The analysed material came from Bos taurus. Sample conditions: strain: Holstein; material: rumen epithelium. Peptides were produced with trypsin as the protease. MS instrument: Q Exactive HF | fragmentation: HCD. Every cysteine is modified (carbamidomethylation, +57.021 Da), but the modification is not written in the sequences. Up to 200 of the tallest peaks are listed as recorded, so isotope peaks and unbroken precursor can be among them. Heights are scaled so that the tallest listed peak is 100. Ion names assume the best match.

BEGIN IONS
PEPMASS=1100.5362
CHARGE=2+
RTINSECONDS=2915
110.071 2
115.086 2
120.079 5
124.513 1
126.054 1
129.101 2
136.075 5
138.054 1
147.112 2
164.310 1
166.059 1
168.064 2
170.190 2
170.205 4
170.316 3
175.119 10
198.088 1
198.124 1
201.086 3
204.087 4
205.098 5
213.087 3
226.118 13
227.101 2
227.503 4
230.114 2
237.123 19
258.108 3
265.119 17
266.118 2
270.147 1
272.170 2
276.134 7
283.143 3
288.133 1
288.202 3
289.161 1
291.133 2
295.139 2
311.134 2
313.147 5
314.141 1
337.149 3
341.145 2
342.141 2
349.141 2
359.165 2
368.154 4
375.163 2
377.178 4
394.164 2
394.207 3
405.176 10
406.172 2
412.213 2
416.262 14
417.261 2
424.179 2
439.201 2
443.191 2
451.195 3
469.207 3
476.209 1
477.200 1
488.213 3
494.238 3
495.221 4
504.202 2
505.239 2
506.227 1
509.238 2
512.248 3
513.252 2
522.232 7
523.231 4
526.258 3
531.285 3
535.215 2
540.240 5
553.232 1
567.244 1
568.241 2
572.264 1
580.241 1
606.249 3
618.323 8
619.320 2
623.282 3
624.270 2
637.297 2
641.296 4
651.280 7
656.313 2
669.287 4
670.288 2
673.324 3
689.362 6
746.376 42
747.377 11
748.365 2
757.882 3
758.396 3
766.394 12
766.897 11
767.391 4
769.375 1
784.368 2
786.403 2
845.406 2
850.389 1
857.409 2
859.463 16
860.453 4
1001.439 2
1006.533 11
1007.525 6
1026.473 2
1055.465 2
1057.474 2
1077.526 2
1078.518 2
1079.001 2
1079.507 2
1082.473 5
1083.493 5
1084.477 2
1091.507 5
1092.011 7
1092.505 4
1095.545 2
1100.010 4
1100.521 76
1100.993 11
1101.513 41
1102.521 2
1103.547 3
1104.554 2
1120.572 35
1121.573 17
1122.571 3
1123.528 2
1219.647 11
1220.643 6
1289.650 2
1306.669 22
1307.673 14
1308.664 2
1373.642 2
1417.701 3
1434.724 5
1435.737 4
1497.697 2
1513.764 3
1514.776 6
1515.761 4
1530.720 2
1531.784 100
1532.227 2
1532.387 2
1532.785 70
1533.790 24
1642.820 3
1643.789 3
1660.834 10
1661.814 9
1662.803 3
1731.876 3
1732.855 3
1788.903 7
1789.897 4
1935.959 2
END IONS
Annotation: 175.119 y1, 288.202 y2, 416.262 y3, 531.285 y4, 618.323 y5, 689.362 y6, 746.376 y7, 859.463 y8, 1006.533 y9, 1120.572 y10, 1219.647 y11, 1306.669 y12, 1434.724 y13, 1531.784 y14, 766.394 y14++, 1660.834 y15, 1731.876 y16, 1788.903 y17, 1935.959 y18, 265.119 b2, 469.207 b4, 540.240 b5, 669.287 b6, 1103.547 y10-NH3, 1289.650 y12-NH3, 1417.701 y13-NH3, 1513.764 y14-H2O, 1514.776 y14-NH3, 757.882 y14-NH3++, 1642.820 y15-H2O, 1643.789 y15-NH3, 451.195 b4-H2O, 522.232 b5-H2O, 651.280 b6-H2O, 237.123 a2, 512.248 a5, 641.296 a6, 198.124 int(PQ-CO), 201.086 int(AE), 205.098 int(FG), 226.118 int(PQ), 227.101 int(EP), 258.108 int(GAE), 276.134 int(FGA), 405.176 int(FGAE), 439.201 int(YFGA), 526.258 int(PQSVN), 120.079 Imm-F, 136.075 Imm-Y, 417.261 y3 iso1, 513.252 a5 iso1, 523.231 b5-H2O iso1, 670.288 b6 iso1, 747.377 y7 iso1, 766.897 y14++ iso1, 1104.554 y10-NH3 iso1, 1121.573 y10 iso1, 1122.571 y10 iso2, 1220.643 y11 iso1, 1307.673 y12 iso1, 1435.737 y13 iso1, 1532.785 y14 iso1, 1533.790 y14 iso2, 1789.897 y17 iso1
Best hit: TYFGAEPQSVNFIGASDQIR
Confidence: secure, 99%
Could also be: none found
Modified residues: none; Formula: C98H146N26O32; Mass error: -0.8 ppm; Matched intensity: 63%; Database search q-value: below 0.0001; Neutral mass: 2199.058 Da